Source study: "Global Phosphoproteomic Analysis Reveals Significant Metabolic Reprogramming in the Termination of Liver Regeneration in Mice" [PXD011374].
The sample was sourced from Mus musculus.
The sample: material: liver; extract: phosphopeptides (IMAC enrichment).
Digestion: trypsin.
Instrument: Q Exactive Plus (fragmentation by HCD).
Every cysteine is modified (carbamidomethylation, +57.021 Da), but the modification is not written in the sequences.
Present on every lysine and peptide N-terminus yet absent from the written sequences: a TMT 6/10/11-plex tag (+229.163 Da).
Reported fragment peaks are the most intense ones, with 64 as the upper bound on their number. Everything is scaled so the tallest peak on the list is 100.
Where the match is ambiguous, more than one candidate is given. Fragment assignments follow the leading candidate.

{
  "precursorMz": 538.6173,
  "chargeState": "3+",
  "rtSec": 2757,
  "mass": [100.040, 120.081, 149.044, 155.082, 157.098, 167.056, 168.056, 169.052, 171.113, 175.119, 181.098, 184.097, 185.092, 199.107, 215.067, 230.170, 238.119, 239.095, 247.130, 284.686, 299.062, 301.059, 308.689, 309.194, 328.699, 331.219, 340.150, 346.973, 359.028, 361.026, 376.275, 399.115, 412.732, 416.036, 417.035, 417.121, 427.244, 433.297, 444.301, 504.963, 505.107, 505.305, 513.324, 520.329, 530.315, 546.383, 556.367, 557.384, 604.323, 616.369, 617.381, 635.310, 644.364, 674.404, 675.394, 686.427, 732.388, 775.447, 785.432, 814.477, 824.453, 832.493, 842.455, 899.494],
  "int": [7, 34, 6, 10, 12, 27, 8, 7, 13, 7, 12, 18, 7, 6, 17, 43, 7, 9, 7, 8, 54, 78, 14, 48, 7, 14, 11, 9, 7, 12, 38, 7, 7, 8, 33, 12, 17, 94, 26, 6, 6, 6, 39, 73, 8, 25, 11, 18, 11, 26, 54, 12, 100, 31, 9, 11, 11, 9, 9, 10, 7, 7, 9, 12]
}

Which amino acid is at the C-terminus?
Lysine (K).

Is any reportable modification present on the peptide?
Yes, this peptide carries phosphorylation on S3.

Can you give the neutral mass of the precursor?
The value is 1612.830 Da, the product of (m/z − 1.00728) and 3.

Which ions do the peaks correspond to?
376.275,y1 +K
433.297,y2 +G
520.329,y3 +S
617.381,y4 +P
309.194,y4++
674.404,y5 +G
775.447,y6 +T
331.219,b1 +T
444.301,b2 +L
328.699,y5-H2O++
513.324,b3-H3PO4
644.364,b4-H3PO4
155.082,int GP
157.098,int PS-CO
171.113,int PT-CO
181.098,int PT-H2O
185.092,int PS
199.107,int PT
230.170,intact tag

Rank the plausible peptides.
TLS(ph)MPTGPSGK
Certainty: 0.99

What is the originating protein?
Guanine nucleotide exchange factor subunit RIC1 (Ric1, Q69ZJ7), residues 1034 to 1044.